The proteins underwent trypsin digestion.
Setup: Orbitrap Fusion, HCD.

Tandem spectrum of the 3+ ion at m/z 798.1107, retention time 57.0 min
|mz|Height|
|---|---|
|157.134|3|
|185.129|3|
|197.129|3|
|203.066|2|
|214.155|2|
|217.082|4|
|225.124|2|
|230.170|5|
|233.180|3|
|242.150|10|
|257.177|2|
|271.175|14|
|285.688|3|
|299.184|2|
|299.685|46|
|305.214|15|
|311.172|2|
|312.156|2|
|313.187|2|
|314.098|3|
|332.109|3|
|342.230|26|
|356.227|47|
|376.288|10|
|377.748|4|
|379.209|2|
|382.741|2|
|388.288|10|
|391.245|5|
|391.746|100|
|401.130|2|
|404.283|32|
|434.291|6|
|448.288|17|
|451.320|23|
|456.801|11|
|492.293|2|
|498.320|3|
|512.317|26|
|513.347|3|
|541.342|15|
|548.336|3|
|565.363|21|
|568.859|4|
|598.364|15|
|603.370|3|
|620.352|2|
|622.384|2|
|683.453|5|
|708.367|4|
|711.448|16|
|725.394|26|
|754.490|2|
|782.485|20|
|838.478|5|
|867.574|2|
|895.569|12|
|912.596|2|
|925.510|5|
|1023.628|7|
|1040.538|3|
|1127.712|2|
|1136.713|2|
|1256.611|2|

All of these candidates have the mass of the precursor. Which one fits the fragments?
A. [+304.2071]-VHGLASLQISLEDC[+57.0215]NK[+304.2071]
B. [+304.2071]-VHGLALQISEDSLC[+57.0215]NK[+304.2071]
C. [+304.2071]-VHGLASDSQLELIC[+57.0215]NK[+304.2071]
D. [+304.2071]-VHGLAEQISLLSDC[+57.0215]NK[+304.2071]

B, peptide [+304.2071]-VHGLALQISEDSLC[+57.0215]NK[+304.2071]. Looking at matched b and y ions, we get 12 for A, 22 for B, 13 for C and 14 for D.

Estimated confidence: 0.99
Fragment matches: 157.134 internal LA-CO; 185.129 internal LA; 203.066 internal DS; 214.155 internal LQ-CO; 217.082 internal SE; 242.150 internal LQ; 271.175 b2++; 299.685 b3++; 305.214 cleaved tag; 313.187 internal ALQ; 314.098 internal SED-H2O; 332.109 internal SED; 356.227 b4++; 376.288 a1; 379.209 internal HGLA; 382.741 b5-H2O++; 391.746 b5++; 404.283 b1; 434.291 y1-NH3; 448.288 b6++; 451.320 y1; 512.317 b7++; 513.347 a2; 541.342 b2; 548.336 y2-NH3; 565.363 y2; 568.859 b8++; 598.364 b3; 603.370 b9-H2O++; 683.453 a4; 708.367 y3-NH3; 711.448 b4; 725.394 y3; 754.490 a5; 782.485 b5; 838.478 y4; 867.574 a6; 895.569 b6; 925.510 y5; 1023.628 b7; 1040.538 y6; 1136.713 b8; 1256.611 y8